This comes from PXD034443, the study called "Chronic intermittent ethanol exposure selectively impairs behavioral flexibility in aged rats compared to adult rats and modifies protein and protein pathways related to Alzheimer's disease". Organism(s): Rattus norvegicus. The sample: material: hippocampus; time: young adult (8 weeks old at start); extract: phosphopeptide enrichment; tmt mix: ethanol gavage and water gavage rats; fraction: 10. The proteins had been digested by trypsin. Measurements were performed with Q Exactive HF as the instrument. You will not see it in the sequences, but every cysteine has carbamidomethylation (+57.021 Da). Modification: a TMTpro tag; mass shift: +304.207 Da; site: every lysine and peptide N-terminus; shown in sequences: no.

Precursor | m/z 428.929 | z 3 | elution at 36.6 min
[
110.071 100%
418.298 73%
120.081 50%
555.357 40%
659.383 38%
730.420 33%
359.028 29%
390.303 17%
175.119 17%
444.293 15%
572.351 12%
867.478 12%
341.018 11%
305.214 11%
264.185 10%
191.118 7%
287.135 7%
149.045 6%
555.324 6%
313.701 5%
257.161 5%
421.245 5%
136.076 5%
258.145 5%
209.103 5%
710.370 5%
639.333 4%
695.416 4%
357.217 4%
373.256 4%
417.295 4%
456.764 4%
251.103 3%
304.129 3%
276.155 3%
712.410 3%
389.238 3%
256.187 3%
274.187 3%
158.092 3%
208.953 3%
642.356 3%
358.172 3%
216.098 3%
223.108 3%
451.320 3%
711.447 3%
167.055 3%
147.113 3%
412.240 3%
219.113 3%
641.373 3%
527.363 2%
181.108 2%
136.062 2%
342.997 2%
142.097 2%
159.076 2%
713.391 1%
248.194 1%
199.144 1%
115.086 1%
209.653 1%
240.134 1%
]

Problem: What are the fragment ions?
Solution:
- 175.12: y_1
- 274.19: y_2
- 373.26: y_3
- 444.29: y_4
- 572.35: y_5
- 659.38: y_6
- 730.42: y_7
- 867.48: y_8
- 418.30: b_1
- 555.36: b_2
- 313.70: b_3²⁺
- 357.22: b_4²⁺
- 421.25: b_5²⁺
- 456.76: b_6²⁺
- 158.09: y_1-NH3
- 257.16: y_2-NH3
- 555.32: y_5-NH3
- 641.37: y_6-H2O
- 642.36: y_6-NH3
- 712.41: y_7-H2O
- 713.39: y_7-NH3
- 695.42: b_4-H2O
- 412.24: b_5-H2O²⁺
- 390.30: a_1
- 527.36: a_2
- 159.08: int. AS
- 181.11: int. HA-CO
- 199.14: int. VV
- 209.10: int. HA
- 216.10: int. SQ
- 287.14: int. ASQ
- 358.17: int. ASQA
- 110.07: H immonium
- 305.21: whole tag

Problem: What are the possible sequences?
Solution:
- IHASQAVVR, probability 99%

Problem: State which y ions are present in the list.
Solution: y1, y2, y3, y4, y5, y6, y7 and y8.

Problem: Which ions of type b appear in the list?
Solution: b1, b2, b3, b4, b5 and b6.

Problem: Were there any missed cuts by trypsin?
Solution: No missed cleavages.